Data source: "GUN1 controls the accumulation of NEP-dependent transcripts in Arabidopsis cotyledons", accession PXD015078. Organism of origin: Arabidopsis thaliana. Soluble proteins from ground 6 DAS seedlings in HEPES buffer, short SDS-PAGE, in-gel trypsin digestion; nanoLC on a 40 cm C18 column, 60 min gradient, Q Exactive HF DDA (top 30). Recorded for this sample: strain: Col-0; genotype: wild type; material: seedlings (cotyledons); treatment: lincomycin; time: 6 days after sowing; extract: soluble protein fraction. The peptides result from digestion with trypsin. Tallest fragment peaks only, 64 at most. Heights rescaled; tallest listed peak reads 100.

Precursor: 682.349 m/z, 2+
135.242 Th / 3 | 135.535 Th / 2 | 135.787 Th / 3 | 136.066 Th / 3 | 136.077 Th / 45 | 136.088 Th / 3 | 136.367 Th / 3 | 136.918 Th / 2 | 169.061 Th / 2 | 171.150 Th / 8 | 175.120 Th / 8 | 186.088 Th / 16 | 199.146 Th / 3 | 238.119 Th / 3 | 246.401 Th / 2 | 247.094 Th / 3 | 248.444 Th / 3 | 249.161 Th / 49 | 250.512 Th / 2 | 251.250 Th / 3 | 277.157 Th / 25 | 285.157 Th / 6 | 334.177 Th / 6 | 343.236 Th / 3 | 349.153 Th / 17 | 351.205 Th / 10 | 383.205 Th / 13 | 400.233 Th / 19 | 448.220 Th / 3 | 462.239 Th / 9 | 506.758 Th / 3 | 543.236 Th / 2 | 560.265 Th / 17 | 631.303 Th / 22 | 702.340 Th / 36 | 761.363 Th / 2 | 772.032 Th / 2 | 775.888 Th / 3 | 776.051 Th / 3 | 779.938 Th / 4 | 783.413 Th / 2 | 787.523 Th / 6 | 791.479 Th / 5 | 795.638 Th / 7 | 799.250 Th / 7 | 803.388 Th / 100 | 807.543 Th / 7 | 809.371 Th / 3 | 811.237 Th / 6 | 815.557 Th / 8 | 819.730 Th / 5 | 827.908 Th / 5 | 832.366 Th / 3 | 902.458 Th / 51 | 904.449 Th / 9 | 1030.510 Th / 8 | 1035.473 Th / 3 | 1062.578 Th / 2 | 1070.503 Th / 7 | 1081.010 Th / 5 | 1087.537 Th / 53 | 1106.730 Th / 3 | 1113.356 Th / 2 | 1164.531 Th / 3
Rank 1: LYGQVTAAC(cam)PQR (99%)
Formula: C58H94N18O18S | Intensity explained: 76% | Bonds covered: 9 of 11 | Measured neutral mass: 1362.683 Da | Residues whose order the peaks leave open: L1-Y2, P10-Q11
Matched peaks: 175.120 -> y1; 400.233 -> y3; 560.265 -> y4; 631.303 -> y5; 702.340 -> y6; 803.388 -> y7; 902.458 -> y8; 1030.510 -> y9; 1087.537 -> y10; 277.157 -> b2; 334.177 -> b3; 462.239 -> b4; 383.205 -> y3-NH3; 543.236 -> y4-NH3; 506.758 -> y9-H2O(2+); 1070.503 -> y10-NH3; 249.161 -> a2; 186.088 -> internal-GQ; 285.157 -> internal-GQV; 349.153 -> internal-YGQ; 448.220 -> internal-YGQV; 136.077 -> imm(Y)